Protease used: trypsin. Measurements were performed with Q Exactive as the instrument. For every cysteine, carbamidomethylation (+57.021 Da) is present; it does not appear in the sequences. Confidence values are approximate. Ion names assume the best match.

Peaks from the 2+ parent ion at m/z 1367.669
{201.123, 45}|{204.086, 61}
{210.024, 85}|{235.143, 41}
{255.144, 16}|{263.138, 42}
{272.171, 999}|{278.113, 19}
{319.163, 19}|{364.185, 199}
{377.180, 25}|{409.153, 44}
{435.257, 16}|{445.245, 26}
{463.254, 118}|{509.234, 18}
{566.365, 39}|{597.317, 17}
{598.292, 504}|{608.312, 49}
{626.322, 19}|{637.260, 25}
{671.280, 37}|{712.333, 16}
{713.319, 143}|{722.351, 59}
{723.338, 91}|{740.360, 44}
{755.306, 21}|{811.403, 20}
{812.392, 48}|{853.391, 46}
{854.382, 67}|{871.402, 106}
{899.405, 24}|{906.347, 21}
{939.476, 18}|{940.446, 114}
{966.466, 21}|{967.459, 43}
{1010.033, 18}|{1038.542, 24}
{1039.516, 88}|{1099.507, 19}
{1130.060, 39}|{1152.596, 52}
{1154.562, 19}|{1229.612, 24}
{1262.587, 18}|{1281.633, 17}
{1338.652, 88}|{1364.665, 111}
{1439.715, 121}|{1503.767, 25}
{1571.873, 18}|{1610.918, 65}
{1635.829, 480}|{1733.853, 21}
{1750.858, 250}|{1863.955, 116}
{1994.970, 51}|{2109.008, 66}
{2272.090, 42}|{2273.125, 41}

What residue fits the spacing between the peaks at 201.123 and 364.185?
The residue mass of tyrosine (Y) is 163.063, which matches the gap of 163.062.

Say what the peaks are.
201.123 is b2; 235.143 is internal-VY-CO; 255.144 is y2-NH3; 263.138 is internal-VY; 272.171 is y2; 278.113 is internal-YN; 364.185 is b3; 377.180 is internal-VYN; 409.153 is internal-YNM; 435.257 is a4; 445.245 is b4-H2O; 463.254 is b4; 598.292 is y5; 608.312 is b5-H2O; 626.322 is b5; 713.319 is y6; 722.351 is b6-H2O; 723.338 is b6-NH3; 740.360 is b6; 812.392 is y7; 853.391 is b7-H2O; 854.382 is b7-NH3; 871.402 is b7; 940.446 is y8; 966.466 is b8-H2O; 967.459 is b8-NH3; 1039.516 is y9; 1099.507 is b9; 1152.596 is y10; 1281.633 is y11; 1338.652 is y12; 1439.715 is y13; 1635.829 is y15; 1750.858 is y16; 1863.955 is y17; 1994.970 is y18; 2109.008 is y19; 2272.090 is y20

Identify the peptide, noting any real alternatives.
TVYVYNMIDPVTGEIVQVDPNDPR 0.99

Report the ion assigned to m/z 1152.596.
The signal at m/z 1152.596 corresponds to y10, namely the last 10 residues (IVQVDPNDPR), charge 1+.

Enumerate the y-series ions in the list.
y2, y5, y6, y7, y8, y9, y10, y11, y12, y13, y15, y16, y17, y18, y19 and y20.

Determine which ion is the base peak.
Identity of m/z 272.171: y2 - the last 2 residues (PR), charge 1+.